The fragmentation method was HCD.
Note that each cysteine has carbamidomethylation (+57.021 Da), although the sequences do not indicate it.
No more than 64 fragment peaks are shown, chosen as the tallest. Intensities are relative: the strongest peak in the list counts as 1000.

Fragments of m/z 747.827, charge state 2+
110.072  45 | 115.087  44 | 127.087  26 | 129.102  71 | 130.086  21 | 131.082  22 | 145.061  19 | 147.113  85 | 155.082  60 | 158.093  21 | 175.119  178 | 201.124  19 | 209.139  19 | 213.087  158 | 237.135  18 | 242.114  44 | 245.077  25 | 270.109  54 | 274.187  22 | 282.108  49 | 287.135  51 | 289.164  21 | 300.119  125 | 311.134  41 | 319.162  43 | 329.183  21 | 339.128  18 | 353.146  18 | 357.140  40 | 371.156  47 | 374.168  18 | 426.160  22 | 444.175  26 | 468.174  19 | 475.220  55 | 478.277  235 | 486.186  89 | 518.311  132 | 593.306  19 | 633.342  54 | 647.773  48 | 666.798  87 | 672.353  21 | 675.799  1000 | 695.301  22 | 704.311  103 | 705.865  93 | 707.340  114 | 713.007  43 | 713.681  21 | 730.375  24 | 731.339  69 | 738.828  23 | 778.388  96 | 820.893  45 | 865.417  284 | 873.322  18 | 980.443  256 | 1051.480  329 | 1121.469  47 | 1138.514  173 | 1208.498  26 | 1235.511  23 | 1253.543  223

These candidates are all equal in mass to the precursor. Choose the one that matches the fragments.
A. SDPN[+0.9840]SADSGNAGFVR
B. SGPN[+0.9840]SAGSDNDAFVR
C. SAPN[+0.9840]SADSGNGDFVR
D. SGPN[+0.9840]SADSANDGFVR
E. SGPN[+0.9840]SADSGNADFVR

D

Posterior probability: 0.99
Assigned peaks:
| m/z | ion |
|---|---|
| 127.087 | internal-GP-CO |
| 145.061 | b2 |
| 155.082 | internal-GP |
| 158.093 | y1-NH3 |
| 175.119 | y1 |
| 213.087 | internal-PN[+0.9840] |
| 242.114 | b3 |
| 270.109 | internal-GPN[+0.9840] |
| 274.187 | y2 |
| 282.108 | internal-PN[+0.9840]S-H2O |
| 300.119 | internal-PN[+0.9840]S |
| 339.128 | b4-H2O |
| 357.140 | b4 |
| 371.156 | internal-PN[+0.9840]SA |
| 426.160 | b5-H2O |
| 444.175 | b5 |
| 478.277 | y4 |
| 486.186 | internal-PN[+0.9840]SAD |
| 593.306 | y5 |
| 666.798 | y13-H2O^2 |
| 675.799 | y13^2 |
| 695.301 | y14-H2O^2 |
| 704.311 | y14^2 |
| 707.340 | y6 |
| 738.828 | prec-H2O^2 |
| 778.388 | y7 |
| 865.417 | y8 |
| 980.443 | y9 |
| 1051.480 | y10 |
| 1138.514 | y11 |
| 1253.543 | y12 |